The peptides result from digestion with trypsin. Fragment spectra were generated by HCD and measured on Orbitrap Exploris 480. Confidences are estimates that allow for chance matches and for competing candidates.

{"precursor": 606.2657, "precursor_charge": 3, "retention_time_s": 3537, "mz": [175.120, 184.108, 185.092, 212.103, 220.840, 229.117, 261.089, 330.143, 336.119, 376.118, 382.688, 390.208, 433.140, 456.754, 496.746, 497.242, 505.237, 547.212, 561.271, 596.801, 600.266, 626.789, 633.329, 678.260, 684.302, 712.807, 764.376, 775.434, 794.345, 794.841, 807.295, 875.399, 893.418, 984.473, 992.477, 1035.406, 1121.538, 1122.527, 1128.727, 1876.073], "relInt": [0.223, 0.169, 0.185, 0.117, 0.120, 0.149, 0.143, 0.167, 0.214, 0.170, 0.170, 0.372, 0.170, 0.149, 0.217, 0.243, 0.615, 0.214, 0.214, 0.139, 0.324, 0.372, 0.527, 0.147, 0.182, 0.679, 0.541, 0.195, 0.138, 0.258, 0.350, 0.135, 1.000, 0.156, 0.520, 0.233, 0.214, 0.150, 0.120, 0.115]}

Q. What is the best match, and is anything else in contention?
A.
  QTYGDMEVEMKDTNR, probability 99%

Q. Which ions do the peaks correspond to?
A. 175.120 y1; 212.103 b2-H2O; 229.117 EV internal; 261.089 ME internal; 336.119 YGD internal; 376.118 DME internal; 382.688 y6²⁺; 390.208 y3; 433.140 GDME internal; 496.746 y8²⁺; 505.237 y4; 547.212 b5-H2O; 561.271 y9²⁺; 600.266 prec-H2O³⁺; 626.789 y10²⁺; 633.329 y5; 678.260 b6-H2O; 684.302 y11²⁺; 712.807 y12²⁺; 764.376 y6; 794.345 y13²⁺; 794.841 y13²⁺ iso1; 807.295 b7-H2O; 875.399 y7-H2O; 893.418 y7; 992.477 y8; 1035.406 b9-H2O; 1121.538 y9

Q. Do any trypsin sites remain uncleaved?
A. Cleavage did not occur after K11; the total is 1.

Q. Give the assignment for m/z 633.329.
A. The peak at m/z 633.329 comes from y5, that is, the last 5 residues (KDTNR), charge 1+.

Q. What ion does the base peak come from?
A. m/z 893.418: y7, the last 7 residues (EMKDTNR), charge 1+.

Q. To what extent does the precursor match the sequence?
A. Theoretical m/z 606.2662; mass error -0.8 ppm.